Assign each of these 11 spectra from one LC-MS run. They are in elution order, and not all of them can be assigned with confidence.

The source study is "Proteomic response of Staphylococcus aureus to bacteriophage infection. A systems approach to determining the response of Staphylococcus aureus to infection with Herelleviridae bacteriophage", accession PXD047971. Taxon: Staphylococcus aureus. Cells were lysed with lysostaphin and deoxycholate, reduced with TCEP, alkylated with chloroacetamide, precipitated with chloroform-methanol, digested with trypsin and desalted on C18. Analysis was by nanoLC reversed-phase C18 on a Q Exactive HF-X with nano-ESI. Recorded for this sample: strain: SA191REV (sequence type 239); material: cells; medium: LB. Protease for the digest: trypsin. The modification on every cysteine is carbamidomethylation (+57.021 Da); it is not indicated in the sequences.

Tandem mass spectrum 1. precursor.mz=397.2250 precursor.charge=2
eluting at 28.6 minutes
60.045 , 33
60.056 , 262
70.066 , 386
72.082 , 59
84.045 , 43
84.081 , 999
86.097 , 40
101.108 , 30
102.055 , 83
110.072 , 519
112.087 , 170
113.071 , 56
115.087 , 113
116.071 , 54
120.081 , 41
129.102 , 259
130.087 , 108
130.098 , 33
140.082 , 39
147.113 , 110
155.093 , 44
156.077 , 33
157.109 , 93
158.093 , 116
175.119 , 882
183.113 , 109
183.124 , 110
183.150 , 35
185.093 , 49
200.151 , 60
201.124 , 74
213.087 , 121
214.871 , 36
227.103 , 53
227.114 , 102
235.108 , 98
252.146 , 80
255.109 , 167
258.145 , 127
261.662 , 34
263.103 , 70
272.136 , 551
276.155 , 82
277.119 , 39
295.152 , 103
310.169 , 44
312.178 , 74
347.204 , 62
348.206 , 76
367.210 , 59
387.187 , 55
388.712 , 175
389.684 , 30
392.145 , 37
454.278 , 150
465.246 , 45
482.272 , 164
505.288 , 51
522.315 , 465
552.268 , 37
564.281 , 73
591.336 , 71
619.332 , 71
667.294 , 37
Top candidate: not identified
Observed mass: 792.435 Da

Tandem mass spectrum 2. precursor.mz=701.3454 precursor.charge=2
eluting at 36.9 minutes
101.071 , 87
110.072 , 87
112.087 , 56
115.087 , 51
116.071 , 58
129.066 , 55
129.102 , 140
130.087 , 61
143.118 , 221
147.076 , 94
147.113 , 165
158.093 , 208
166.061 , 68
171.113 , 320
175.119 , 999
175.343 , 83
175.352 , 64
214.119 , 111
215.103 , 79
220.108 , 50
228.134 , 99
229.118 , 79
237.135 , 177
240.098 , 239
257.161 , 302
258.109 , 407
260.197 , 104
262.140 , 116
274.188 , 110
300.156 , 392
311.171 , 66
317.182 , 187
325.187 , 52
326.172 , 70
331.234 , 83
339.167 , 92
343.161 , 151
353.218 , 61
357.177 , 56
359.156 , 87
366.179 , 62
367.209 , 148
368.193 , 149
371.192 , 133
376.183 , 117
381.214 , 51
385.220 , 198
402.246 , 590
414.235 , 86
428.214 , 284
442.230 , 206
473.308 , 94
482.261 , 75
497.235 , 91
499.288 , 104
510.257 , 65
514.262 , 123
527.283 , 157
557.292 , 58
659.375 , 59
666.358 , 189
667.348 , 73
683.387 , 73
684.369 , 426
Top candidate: no confident match
Observed mass: 1400.676 Da

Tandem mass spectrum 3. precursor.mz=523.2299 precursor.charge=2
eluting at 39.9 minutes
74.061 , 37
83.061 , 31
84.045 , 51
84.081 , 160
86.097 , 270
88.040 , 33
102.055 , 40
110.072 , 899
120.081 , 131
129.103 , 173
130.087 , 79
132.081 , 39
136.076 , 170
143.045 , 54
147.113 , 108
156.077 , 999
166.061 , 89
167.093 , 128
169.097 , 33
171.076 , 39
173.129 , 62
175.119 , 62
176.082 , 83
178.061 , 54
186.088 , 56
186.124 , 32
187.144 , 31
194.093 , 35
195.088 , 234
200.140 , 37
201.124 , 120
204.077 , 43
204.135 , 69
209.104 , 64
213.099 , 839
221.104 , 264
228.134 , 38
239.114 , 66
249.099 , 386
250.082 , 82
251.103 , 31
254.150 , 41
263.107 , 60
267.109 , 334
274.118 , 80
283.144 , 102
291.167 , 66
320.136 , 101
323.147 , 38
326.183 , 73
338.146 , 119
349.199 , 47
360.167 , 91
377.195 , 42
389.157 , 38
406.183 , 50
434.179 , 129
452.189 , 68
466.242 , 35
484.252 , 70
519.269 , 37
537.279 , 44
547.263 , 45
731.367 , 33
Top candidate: none found
Observed mass: 1044.445 Da

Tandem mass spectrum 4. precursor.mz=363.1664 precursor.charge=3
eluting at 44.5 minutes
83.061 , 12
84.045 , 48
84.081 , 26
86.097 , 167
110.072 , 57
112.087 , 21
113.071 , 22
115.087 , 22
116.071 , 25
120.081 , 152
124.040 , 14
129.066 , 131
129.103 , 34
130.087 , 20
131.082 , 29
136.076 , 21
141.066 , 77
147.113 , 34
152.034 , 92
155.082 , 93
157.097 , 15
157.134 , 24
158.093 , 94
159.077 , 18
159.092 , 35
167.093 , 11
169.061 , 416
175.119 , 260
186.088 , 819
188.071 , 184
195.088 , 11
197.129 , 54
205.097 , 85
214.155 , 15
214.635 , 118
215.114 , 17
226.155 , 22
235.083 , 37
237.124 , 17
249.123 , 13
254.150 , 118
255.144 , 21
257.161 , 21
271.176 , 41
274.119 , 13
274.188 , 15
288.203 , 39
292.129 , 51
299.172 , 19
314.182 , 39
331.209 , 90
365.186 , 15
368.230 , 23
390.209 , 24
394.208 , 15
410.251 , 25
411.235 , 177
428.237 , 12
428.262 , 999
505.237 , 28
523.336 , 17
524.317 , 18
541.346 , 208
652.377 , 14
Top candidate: unknown
Observed mass: 1086.477 Da

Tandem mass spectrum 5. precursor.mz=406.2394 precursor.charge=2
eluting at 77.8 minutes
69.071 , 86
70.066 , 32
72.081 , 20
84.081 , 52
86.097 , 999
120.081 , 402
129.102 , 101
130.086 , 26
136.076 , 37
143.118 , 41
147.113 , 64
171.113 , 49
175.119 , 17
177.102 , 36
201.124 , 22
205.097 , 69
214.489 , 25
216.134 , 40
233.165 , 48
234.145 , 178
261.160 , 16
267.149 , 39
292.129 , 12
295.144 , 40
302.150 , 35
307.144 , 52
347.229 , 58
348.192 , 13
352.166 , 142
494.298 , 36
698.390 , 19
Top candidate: GIFIFSK, probability 45%; alternatively LFGVTFK, probability 5%; alternatively GIFFISK, probability 5%; alternatively other, probability 45%
Observed mass: 810.464 Da
Labelled peaks (first sequence):
84.081 → immonium K-NH3
86.097 → immonium L/I
120.081 → immonium F
129.102 → y1-H2O
130.086 → y1-NH3
143.118 → a2
147.113 → y1
171.113 → b2
216.134 → y2-H2O
233.165 → int IF-CO
234.145 → y2
261.160 → int IF
348.192 → int IFS
494.298 → y4

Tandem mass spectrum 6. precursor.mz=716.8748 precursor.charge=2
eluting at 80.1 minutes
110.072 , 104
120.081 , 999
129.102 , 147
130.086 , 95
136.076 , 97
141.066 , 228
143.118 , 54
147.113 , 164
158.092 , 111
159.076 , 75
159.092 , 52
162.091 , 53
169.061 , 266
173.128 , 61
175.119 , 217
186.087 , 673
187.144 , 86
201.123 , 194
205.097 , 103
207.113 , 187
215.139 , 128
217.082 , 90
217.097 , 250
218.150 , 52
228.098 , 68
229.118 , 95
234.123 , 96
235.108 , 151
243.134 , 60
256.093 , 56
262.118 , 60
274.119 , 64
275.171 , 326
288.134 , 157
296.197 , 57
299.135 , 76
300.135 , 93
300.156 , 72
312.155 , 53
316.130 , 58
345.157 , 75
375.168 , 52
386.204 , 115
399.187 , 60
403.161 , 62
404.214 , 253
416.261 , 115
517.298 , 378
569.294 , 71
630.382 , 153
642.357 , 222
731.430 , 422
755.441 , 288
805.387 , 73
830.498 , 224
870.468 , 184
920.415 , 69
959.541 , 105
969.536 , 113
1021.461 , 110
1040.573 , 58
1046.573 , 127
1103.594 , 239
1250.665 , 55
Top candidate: unknown
Observed mass: 1431.735 Da

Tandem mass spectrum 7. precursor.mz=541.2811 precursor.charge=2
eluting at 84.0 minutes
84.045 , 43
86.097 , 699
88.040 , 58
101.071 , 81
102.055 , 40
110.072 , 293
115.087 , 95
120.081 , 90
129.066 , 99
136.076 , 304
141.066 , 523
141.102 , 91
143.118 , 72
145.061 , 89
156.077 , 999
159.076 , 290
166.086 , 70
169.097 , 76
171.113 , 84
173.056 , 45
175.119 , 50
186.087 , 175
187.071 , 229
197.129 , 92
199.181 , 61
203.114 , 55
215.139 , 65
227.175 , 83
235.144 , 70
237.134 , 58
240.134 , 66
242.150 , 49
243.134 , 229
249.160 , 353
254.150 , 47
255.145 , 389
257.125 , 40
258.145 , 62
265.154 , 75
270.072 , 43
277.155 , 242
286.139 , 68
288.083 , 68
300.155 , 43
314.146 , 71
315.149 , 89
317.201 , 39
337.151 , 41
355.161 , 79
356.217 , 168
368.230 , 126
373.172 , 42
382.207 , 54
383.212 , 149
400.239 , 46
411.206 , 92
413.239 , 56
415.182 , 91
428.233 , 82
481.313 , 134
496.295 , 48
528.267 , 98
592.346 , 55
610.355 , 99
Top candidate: no peptide assigned
Observed mass: 1080.548 Da

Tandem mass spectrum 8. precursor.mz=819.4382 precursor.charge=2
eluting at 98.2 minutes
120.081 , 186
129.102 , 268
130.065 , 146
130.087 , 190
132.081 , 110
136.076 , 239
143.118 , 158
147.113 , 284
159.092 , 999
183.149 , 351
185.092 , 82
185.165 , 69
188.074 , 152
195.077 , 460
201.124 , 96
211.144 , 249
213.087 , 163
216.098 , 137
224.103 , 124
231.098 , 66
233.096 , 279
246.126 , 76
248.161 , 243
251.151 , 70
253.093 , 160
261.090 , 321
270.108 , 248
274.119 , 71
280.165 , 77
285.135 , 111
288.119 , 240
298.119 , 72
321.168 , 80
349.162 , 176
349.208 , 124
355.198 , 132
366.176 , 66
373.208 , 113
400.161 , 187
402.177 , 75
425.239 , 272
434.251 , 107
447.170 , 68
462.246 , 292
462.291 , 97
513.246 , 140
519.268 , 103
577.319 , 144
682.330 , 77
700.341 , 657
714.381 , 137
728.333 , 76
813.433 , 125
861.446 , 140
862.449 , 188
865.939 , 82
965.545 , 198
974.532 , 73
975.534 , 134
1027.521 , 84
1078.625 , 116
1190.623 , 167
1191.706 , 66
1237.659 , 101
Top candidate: unknown
Observed mass: 1636.862 Da
A peptide near this m/z would explain some peaks: MEWSQIFHDITTK (2+), giving y1 147.113, y2 248.161, b2 261.090, y3 349.208, b3 447.170, y4 462.291, y5 577.319, y6 714.381, y7 861.446, y8 974.532

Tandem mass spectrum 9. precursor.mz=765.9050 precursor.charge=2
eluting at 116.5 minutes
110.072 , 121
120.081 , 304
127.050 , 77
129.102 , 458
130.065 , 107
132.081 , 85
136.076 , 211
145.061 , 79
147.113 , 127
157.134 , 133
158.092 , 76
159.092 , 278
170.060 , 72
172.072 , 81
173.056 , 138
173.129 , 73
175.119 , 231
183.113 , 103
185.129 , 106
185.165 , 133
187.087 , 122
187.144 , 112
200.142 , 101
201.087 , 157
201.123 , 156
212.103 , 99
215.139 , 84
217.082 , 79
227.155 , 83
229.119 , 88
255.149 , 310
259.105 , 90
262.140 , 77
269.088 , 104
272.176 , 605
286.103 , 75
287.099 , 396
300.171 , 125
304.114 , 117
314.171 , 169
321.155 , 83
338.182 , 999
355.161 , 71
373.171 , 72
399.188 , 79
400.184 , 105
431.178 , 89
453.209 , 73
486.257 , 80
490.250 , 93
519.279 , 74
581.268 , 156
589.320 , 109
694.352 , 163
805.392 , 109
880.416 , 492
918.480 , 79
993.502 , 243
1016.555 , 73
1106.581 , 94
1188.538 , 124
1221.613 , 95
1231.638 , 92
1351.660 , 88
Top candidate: LSEKELENLNVDK, probability 40%; alternatively other, probability 60%
Observed mass: 1529.795 Da
Labelled peaks:
129.102 → y1-H2O
147.113 → y1
173.129 → a2
183.113 → b2-H2O
201.123 → b2
262.140 → y2

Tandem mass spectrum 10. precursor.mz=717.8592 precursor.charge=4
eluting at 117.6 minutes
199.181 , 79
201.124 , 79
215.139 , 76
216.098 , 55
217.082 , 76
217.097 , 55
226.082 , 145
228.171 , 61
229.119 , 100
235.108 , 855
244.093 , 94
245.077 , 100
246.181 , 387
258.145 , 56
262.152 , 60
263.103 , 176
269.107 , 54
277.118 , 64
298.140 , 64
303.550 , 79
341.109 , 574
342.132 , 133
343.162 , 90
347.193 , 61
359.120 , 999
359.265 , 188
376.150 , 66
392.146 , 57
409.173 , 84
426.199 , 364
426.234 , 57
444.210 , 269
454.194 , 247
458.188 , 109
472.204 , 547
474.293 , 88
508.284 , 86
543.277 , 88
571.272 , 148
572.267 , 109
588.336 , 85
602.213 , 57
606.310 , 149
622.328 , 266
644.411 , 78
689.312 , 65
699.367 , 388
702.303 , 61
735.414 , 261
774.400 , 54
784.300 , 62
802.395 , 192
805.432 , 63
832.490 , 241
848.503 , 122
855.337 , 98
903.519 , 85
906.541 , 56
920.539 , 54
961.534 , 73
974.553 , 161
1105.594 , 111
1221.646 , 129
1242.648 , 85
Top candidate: unassigned
Observed mass: 2867.408 Da
A peptide near this m/z would explain some peaks: DFEADSLMHMAALLSATAEK (3+), giving b2 263.103, y3 347.193, b3 392.146, y6 606.310, y9 903.519, y10 974.553, y11 1105.594, y12 1242.648

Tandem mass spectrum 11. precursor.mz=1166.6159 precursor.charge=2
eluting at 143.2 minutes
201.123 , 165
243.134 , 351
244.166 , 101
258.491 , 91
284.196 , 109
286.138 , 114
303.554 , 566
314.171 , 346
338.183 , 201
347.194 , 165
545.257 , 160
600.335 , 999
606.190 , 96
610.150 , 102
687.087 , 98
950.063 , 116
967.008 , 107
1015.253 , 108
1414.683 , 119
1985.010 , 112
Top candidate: no reliable match
Observed mass: 2331.217 Da